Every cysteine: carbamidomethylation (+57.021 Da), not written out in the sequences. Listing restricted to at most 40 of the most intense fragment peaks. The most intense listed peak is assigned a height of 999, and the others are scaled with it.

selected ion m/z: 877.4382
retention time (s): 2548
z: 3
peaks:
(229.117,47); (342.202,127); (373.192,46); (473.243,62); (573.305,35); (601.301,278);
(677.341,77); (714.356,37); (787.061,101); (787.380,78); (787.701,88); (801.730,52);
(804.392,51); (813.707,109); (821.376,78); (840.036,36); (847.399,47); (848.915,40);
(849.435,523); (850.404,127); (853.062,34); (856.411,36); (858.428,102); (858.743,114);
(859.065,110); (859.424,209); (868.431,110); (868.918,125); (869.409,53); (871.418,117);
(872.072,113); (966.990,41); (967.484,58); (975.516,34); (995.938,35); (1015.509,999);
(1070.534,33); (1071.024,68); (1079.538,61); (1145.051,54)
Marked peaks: {"804.392": "y14 2+", "966.990": "y17 2+ +PDL", "1015.509": "y18 2+ +P", "1079.538": "y19 2+ +Q", "1145.051": "y20 2+ +M", "229.117": "b2 +VE", "342.202": "b3 +L", "473.243": "b4 +M", "601.301": "b5 +Q", "1070.534": "y19-H2O 2+", "1071.024": "y19-NH3 2+", "573.305": "a5", "373.192": "LMQ internal", "967.484": "y17 2+ M+1"}
Proposed sequence: VELMQPPDLPEETYETKLPSASR - fairly confident, 90%
Calculated monoisotopic mass: 2629.2945 Da
Error: -0.7 ppm
Intensity explained: 43%
Precursor neutral mass: 2629.293 Da
Order taken from the database: V1-E2, P7-L9, P10-R23

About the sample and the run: Sample conditions: run type: standard. Fragmentation was done with HCD. Source: synthetic peptides.